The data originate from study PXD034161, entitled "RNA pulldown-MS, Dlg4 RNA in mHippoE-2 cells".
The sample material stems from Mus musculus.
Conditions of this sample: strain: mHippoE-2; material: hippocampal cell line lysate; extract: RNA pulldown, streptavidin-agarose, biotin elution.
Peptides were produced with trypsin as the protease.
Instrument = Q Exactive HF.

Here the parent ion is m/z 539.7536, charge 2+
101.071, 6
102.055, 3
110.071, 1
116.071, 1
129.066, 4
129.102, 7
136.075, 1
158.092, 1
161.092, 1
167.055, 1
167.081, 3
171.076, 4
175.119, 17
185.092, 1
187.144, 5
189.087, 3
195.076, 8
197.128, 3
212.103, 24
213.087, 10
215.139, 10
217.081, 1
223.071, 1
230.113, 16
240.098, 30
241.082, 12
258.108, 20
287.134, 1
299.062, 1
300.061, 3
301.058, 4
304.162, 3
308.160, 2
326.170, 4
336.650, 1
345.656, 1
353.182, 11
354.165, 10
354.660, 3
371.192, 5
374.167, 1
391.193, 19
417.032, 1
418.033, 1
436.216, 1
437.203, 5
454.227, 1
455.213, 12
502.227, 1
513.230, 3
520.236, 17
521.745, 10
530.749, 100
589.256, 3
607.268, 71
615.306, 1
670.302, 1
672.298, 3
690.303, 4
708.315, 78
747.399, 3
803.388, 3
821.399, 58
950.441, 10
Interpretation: QELTSESER
How sure: 0.99
Formula: C42H71N13O20
Theoretical neutral mass: 1077.4938 Da
Precursor error: -1.1 ppm
Protein's organism: Mus musculus
Neutral mass: 1077.493 Da
Peak identities: 101.071 -> a1, 102.055 -> immonium E, 158.092 -> y1-17, 161.092 -> int(TS-28), 171.076 -> int(TS-18), 175.119 -> y1, 187.144 -> int(LT-28), 189.087 -> int(TS), 197.128 -> int(LT-18), 215.139 -> int(LT), 217.081 -> int(SE), 230.113 -> a2, 240.098 -> b2-18, 241.082 -> b2-17, 258.108 -> b2, 287.134 -> y2-17, 304.162 -> y2, 345.656 -> y6-18(2+), 353.182 -> b3-18, 354.165 -> b3-17, 354.660 -> y6(2+), 371.192 -> b3, 374.167 -> y3-17, 391.193 -> y3, 454.227 -> b4-18, 455.213 -> b4-17, 502.227 -> y4-18, 520.236 -> y4, 530.749 -> prec-18(2+), 589.256 -> y5-18, 607.268 -> y5, 670.302 -> b6-18, 690.303 -> y6-18, 708.315 -> y6, 803.388 -> y7-18, 821.399 -> y7, 950.441 -> y8